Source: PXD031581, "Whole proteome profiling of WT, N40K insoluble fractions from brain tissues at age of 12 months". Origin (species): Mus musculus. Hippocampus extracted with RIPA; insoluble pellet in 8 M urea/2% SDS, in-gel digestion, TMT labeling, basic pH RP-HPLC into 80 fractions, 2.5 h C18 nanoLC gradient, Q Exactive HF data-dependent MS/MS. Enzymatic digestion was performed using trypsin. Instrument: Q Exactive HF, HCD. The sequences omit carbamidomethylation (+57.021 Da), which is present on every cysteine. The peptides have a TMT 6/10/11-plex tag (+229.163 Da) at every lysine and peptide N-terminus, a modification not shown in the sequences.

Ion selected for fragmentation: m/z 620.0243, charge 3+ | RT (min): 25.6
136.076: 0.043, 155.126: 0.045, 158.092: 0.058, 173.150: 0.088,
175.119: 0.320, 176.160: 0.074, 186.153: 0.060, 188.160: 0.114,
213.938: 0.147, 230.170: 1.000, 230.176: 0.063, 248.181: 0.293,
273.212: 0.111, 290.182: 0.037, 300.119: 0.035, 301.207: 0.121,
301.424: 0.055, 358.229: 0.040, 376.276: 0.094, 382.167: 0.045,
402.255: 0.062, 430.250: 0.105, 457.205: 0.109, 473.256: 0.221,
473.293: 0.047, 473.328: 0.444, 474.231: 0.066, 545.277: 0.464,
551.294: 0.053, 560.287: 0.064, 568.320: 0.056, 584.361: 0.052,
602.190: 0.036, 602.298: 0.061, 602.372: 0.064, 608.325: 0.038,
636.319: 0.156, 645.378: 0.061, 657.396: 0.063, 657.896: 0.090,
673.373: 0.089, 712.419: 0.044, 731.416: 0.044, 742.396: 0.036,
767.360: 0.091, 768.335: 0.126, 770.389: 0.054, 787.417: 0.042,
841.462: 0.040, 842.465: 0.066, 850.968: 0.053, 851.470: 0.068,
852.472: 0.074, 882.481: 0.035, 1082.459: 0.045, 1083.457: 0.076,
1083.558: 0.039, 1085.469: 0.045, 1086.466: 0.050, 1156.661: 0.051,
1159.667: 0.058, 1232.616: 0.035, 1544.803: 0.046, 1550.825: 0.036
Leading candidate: AEDGPAKEEPK [firm, 99%]
Molecular formula: C73[13C]12H139N16[15N]3O26
Calculated mass: 1857.0452 Da
Explained intensity: 44%
Backbone bonds with an ion: 9 of 10
From protein: Neuromodulin (Gap43, P06837)
Organism: Mus musculus
Measured neutral mass: 1857.051 Da
Residues whose order the peaks leave open: P5-A6
Annotated peaks:
136.076: 0.043 n/a, 155.126: 0.045 n/a, 158.092: 0.058 n/a, 173.150: 0.088 n/a,
175.119: 0.320 n/a, 176.160: 0.074 n/a, 186.153: 0.060 n/a, 188.160: 0.114 n/a,
213.938: 0.147 n/a, 230.170: 1.000 tag ion, 230.176: 0.063 n/a, 248.181: 0.293 n/a,
273.212: 0.111 a1, 290.182: 0.037 n/a, 300.119: 0.035 n/a, 301.207: 0.121 b1,
301.424: 0.055 n/a, 358.229: 0.040 n/a, 376.276: 0.094 y1, 382.167: 0.045 n/a,
402.255: 0.062 a2, 430.250: 0.105 b2, 457.205: 0.109 n/a, 473.256: 0.221 n/a,
473.293: 0.047 n/a, 473.328: 0.444 y2, 474.231: 0.066 n/a, 545.277: 0.464 b3,
551.294: 0.053 n/a, 560.287: 0.064 n/a, 568.320: 0.056 n/a, 584.361: 0.052 y3-H2O,
602.190: 0.036 n/a, 602.298: 0.061 b4, 602.372: 0.064 y3, 608.325: 0.038 n/a,
636.319: 0.156 n/a, 645.378: 0.061 n/a, 657.396: 0.063 y8^2, 657.896: 0.090 y8^2 isotope,
673.373: 0.089 n/a, 712.419: 0.044 n/a, 731.416: 0.044 y4, 742.396: 0.036 a6,
767.360: 0.091 n/a, 768.335: 0.126 n/a, 770.389: 0.054 b6, 787.417: 0.042 n/a,
841.462: 0.040 n/a, 842.465: 0.066 n/a, 850.968: 0.053 n/a, 851.470: 0.068 n/a,
852.472: 0.074 n/a, 882.481: 0.035 n/a, 1082.459: 0.045 n/a, 1083.457: 0.076 n/a,
1083.558: 0.039 n/a, 1085.469: 0.045 n/a, 1086.466: 0.050 n/a, 1156.661: 0.051 n/a,
1159.667: 0.058 n/a, 1232.616: 0.035 n/a, 1544.803: 0.046 n/a, 1550.825: 0.036 n/a
Further peaks fit a co-eluting peptide: EGGSLPPQAR (2+), giving y1 175.119, b3 473.256, b4 560.287, y5 568.320, b5 673.373, y9 882.481